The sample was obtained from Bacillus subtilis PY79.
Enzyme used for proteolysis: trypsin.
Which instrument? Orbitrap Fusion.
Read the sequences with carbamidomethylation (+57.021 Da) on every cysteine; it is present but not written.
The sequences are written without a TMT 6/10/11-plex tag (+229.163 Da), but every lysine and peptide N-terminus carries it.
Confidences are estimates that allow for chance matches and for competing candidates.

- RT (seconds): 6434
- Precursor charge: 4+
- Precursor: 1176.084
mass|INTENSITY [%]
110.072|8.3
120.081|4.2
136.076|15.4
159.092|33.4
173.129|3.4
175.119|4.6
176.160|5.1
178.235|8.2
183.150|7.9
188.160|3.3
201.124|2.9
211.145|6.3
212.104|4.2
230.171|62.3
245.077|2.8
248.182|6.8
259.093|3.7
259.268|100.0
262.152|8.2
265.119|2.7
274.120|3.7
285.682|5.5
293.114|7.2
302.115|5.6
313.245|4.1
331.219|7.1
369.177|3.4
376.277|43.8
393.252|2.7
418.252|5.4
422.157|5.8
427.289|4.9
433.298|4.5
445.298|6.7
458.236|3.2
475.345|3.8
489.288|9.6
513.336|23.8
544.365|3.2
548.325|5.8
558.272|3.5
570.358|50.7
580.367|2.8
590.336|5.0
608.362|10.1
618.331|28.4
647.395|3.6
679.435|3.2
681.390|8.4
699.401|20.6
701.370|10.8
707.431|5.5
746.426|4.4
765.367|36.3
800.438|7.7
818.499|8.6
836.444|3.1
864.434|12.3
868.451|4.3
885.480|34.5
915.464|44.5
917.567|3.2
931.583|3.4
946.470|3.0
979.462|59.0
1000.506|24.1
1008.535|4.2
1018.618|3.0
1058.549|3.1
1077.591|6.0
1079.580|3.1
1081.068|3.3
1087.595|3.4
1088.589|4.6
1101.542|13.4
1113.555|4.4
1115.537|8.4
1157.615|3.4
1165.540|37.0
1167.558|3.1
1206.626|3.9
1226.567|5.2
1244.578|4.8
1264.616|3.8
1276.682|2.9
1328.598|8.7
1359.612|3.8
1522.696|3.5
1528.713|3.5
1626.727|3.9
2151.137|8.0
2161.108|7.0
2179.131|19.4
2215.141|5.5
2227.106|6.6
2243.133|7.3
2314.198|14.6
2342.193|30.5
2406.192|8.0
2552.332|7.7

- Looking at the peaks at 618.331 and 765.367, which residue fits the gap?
  The spacing comes out at 147.036. That corresponds to methionine (M) with oxidation, residue mass 147.035.

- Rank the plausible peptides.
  {"TSAEM(ox)VDWYEELVSKYPIISIEDGLDENDWEGHK": "99%"}

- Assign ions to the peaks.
  intact tag at 230.17, b7 at 979.46, y3 at 570.36, b7-CH4SO at 915.46, y1 at 376.28, b8 at 1165.54, b5 at 765.37, y5 at 885.48, imm W at 159.09, b16-CH4SO at 2342.19, b4 at 618.33, y6 at 1000.51, y2 at 513.34, y4 at 699.40, b15-CH4SO at 2179.13, imm Y at 136.08, b8-CH4SO at 1101.54, b6 at 864.43, b5-CH4SO at 701.37, internal SKY at 608.36, b3 at 489.29, b9 at 1328.60, y4-H2O at 681.39, imm H at 110.07, b16 at 2406.19, internal PI-CO at 183.15, b6-CH4SO at 800.44, b18-CH4SO at 2552.33, b15 at 2243.13, internal YE at 293.11, b1 at 331.22, internal SK at 445.30, internal PI at 211.15, internal YEE at 422.16, internal DW at 302.12, y3^2+ at 285.68, a15 at 2215.14, internal VSKY at 707.43, b2 at 418.25, y8-NH3 at 1226.57, a4 at 590.34, internal SK-H2O at 427.29, b15-NH3^2+ at 1113.56, y5-NH3 at 868.45, y12-NH3 at 1626.73, b9-CH4SO at 1264.62, internal DW-CO at 274.12, internal EE at 259.09, y11 at 1528.71, b11-CH4SO at 1522.70, internal IS-CO at 173.13, internal VSK at 544.37, a6 at 836.44, internal IS at 201.12, internal ED at 245.08, internal YE-CO at 265.12

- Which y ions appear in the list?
  y1, y2, y3, y4, y5, y6 and y11.

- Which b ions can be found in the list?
  b1, b2, b3, b4, b5, b6, b7, b8, b9, b15 and b16.

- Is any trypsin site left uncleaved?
  1, located after K15.

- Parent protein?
  Enolase (eno, P37869), residues 266 to 299.